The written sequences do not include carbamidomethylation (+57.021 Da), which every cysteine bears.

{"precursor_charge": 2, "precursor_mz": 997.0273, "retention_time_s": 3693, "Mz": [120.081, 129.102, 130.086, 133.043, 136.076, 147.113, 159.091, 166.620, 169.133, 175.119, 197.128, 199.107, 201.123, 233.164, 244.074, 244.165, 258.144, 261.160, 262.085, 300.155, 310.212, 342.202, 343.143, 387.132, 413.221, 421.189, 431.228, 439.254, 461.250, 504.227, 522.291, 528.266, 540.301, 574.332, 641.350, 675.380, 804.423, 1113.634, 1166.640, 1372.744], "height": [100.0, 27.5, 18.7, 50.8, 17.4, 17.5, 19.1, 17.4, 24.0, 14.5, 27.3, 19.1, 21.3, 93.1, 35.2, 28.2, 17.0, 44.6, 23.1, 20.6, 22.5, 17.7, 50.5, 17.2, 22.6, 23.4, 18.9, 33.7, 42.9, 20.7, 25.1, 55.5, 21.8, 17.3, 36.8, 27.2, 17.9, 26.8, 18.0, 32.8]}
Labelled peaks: 147.113 y1 +K, 461.250 y3 +WQ, 574.332 y4 +I, 675.380 y5 +T, 804.423 y6 +E, 1113.634 y9 +PVI, 1372.744 y12 +TGT, 261.160 b2 +FI, 421.189 b3 +C, 129.102 y1-H2O, 130.086 y1-NH3, 258.144 y2-NH3, 504.227 b4-H2O, 233.164 a2, 169.133 int PV-CO, 197.128 int PV, 199.107 int TP, 201.123 int TV, 244.074 int CT-H2O, 262.085 int CT, 310.212 int PVI, 342.202 int VIE, 439.254 int PVIE, 540.301 int PVIET, 120.081 immonium F, 133.043 immonium C(cam), 159.091 immonium W
Likeliest peptide: FICTVTGTPVIETIWQK
Match confidence: almost certain
Calculated mass: 1992.0390 Da
Error: +0.5 ppm
From protein: Titin (TTN, Q8WZ42)
Taxon: Homo sapiens
Precursor neutral mass: 1992.040 Da

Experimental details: The biological source of the sample is Homo sapiens. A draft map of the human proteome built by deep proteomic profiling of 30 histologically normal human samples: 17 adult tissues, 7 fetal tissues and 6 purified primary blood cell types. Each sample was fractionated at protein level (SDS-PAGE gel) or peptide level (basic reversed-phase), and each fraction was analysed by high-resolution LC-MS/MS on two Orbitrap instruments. Digestion protease: trypsin. Fragmentation was carried out by HCD.